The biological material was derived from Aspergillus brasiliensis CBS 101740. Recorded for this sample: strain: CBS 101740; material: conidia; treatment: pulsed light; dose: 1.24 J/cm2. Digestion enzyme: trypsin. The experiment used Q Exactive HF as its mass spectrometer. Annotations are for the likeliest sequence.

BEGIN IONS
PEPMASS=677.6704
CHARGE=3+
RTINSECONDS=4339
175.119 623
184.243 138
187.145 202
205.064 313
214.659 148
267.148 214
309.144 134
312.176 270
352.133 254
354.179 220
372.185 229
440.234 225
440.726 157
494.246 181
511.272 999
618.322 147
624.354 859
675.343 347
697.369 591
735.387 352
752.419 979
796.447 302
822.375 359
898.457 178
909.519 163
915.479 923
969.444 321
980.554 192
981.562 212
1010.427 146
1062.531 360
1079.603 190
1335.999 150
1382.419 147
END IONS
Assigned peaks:
175.12  y1
312.18  y2
440.23  y3
511.27  y4
624.35  y5
752.42  y6
915.48  y7
1062.53  y8
372.19  b4
618.32  b6
675.34  b7
822.38  b8
969.44  b9
494.25  y4-NH3
735.39  y6-NH3
898.46  y7-NH3
354.18  b4-H2O
Putative peptide: GAKDFVGM[+15.9949]FFYQIAQHR (prob. 0.99)
Formula: C94H135N25O24S
Explained intensity: 67%
Species: Aspergillus brasiliensis
Neutral mass: 2029.989 Da
Order not fixed by the main ion series: G1-D4, F5-V6
Apparently also in the isolation window: M[+15.9949]GFNDQEIVALVGAHSLGR (3+, m/z 677.34): b2 205.06, b3 352.13, y7 697.37, y9 909.52, y10 980.55